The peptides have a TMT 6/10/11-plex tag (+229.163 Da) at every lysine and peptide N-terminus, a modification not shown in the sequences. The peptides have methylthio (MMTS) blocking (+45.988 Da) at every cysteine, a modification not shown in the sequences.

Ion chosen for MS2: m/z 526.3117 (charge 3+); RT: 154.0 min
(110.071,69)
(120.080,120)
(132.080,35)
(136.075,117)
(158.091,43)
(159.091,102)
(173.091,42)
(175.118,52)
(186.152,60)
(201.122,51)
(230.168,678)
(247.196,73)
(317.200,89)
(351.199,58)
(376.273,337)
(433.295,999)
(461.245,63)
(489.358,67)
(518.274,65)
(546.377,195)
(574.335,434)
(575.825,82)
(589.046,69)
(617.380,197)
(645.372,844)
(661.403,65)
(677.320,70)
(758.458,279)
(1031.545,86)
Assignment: SISGALASDLGK (confidence 99%)
Modified residues: only the fixed ones
Formula: C63[13C]8H123N15[15N]2O22
Theoretical neutral mass: 1575.9238 Da
Error: -6.6 ppm
Intensity explained: 78%
Bonds covered: 8 of 11
Protein: Aldehyde dehydrogenase, dimeric NADP-preferring (Aldh3a1, P11883)
Position in protein: 43-54
Species: Rattus norvegicus
Residues the ladder does not order: I2-G4, A7-S8
Annotated peaks:
433.295 y2+
645.372 b5+
230.168 whole tag
574.335 b4+
376.273 y1+
758.458 b6+
617.380 a5+
546.377 y3+
317.200 b1+
1031.545 b9+
661.403 y4+
201.122 internal IS

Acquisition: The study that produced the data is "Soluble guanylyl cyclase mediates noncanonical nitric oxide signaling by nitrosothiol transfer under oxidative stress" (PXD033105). The study's record names Mus musculus and Rattus norvegicus. Digested with trypsin. For these measurements the instrument was Q Exactive HF.